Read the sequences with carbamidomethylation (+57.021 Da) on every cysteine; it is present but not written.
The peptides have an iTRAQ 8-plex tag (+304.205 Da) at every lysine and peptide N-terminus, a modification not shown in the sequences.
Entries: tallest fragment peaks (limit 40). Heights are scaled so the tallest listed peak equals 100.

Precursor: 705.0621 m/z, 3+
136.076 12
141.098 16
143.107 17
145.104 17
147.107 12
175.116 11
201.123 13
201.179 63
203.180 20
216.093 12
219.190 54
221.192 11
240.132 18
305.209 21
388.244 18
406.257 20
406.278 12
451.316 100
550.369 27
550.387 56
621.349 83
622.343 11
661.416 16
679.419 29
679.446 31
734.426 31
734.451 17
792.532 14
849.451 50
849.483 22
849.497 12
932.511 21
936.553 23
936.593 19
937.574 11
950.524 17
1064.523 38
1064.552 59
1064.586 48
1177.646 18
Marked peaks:
- y1 +K, 451.316
- y2 +V, 550.387
- y3 +E, 679.419
- y6 +GSL, 936.553
- b1 +T, 406.257
- b3 +TN, 621.349
- b4 +L, 734.426
- b5 +D, 849.451
- b6 +T, 950.524
- b7 +N, 1064.552
- b8 +I, 1177.646
- y3-H2O, 661.416
- y4-NH3(2+), 388.244
- b6-H2O, 932.511
- int. SL, 201.123
- cleaved tag, 305.209
ID: TTNLDTNIGSLEVK
ID confidence: 99%
Error: -11.5 ppm; Share of listed intensity explained: 52%; Protein: NADP-dependent oxidoreductase domain-containing protein (Ahy_B06g081202, A0A444YKI2); Taxon: Arachis hypogaea; Precursor neutral mass: 2112.164 Da; Residues the ladder does not order: T2-N3, G9-L11

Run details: The sample was prepared from Arachis hypogaea. Sample conditions: run type: fraction series; material: shell; extract: high-pH reversed-phase peptide fraction; itraq channels: mixed treatment conditions. Enzyme: trypsin. Instrument: TripleTOF 5600.